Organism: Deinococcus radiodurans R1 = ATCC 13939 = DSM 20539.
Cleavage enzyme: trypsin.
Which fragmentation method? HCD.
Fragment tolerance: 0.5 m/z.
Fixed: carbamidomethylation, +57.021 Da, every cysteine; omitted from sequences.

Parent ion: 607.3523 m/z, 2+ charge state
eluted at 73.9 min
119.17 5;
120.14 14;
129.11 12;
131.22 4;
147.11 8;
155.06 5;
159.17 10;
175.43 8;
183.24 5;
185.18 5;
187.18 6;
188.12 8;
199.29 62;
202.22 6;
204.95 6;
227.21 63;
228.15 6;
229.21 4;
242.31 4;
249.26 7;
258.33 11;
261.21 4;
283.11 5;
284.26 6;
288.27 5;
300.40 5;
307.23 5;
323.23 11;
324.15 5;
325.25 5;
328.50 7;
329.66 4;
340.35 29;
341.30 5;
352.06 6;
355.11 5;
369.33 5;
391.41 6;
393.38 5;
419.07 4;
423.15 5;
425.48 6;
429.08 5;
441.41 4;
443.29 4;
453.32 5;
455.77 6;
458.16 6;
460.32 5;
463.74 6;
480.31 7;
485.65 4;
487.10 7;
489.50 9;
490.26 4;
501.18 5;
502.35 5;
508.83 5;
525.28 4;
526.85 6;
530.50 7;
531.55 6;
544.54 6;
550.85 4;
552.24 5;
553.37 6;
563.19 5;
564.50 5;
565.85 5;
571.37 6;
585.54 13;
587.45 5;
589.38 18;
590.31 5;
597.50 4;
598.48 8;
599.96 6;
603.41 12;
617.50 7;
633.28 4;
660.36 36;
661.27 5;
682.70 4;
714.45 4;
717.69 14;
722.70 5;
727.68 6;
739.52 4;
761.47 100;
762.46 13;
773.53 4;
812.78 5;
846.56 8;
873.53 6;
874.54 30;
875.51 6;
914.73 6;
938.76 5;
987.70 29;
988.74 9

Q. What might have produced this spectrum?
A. LLLITGPNMGGK
P(correct): 0.99
Not ruled out: none in contention

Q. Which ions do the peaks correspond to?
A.
- 147.11: y(1)
- 261.21: y(3)
- 603.41: y(6)
- 660.36: y(7)
- 761.47: y(8)
- 874.54: y(9)
- 987.70: y(10)
- 227.21: b(2)
- 340.35: b(3)
- 129.11: y(1)-18
- 187.18: y(2)-17
- 199.29: a(2)
- 425.48: a(4)
- 598.48: prec-18^2+
- 661.27: y(7) isotope
- 762.46: y(8) isotope
- 875.51: y(9) isotope
- 988.74: y(10) isotope

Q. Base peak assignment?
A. The annotation at m/z 761.47 is y(8), which stands for the last 8 residues (TGPNMGGK), charge 1+.

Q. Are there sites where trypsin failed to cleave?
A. No missed cleavages.